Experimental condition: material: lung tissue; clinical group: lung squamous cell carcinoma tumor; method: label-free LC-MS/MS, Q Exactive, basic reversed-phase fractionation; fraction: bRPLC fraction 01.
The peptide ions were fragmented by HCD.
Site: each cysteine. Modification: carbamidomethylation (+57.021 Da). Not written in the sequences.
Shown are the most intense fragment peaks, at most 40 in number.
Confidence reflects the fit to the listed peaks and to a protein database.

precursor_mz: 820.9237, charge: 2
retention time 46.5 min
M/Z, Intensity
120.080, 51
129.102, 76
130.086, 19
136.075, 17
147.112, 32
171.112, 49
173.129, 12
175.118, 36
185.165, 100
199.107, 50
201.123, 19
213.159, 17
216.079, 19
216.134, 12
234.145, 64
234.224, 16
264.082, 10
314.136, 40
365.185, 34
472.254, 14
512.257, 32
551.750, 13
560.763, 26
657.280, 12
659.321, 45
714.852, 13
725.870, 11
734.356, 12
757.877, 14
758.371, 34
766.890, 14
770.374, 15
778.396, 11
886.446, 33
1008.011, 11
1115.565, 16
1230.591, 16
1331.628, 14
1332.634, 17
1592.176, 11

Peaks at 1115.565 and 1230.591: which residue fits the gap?
The match is aspartate (D): gap 115.026, residue mass 115.027.

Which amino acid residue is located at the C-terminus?
Lysine, i.e. K.

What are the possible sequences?
IVPTDTQNIFFMSK (99%)

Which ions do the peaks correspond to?
y1+: 147.11
y2+: 234.15
y3+: 365.19
y4+: 512.26
y5+: 659.32
y7+: 886.45
y9+: 1115.57
y10+: 1230.59
y11+: 1331.63
y12++: 714.85
b2+: 213.16
y1-H2O+: 129.10
y1-NH3+: 130.09
y2-H2O+: 216.13
a2+: 185.17
internal PT-CO: 171.11
internal PT: 199.11
internal PTD: 314.14
internal PTDTQN: 657.28
immonium F: 120.08
y11+ isotope: 1332.63